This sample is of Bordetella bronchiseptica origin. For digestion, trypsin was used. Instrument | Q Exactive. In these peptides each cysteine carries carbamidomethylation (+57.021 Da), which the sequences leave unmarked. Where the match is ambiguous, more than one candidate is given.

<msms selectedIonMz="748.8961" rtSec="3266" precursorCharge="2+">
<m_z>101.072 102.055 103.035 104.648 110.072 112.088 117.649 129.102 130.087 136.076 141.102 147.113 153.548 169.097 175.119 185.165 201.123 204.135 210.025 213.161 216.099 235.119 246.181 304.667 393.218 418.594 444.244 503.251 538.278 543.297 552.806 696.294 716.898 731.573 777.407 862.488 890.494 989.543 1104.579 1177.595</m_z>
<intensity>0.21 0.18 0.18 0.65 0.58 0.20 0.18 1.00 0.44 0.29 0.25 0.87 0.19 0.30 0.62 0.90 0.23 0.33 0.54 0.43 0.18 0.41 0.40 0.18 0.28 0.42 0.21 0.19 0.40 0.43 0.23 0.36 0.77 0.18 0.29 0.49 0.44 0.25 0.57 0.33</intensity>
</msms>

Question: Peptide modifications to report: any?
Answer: Yes, list oxidation on M11.

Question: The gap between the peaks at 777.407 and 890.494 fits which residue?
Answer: Measured gap 113.087 versus residue mass 113.084: a match to leucine or isoleucine (L/I).

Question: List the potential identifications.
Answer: {"VTEGRPHIVDM[Oxidation]VK": "confident"}

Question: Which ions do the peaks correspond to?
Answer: imm(E) (102.06), imm(H) (110.07), imm(R-NH3) (112.09), y1-H2O (129.10), y1-NH3 (130.09), y1 (147.11), b2 (201.12), y2 (246.18), y3 (393.22), y4-CH4SO (444.24), b5 (543.30), prec-CH4SO++ (716.90), b7 (777.41), a8 (862.49), b8 (890.49), b9 (989.54), b10 (1104.58)

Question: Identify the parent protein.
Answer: Carbamoyl phosphate synthase large chain (carB, A0ABR4R870), residues 995 to 1007.

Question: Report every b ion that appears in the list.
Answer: b2, b5, b7, b8, b9 and b10.

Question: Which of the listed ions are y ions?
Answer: y1, y2 and y3.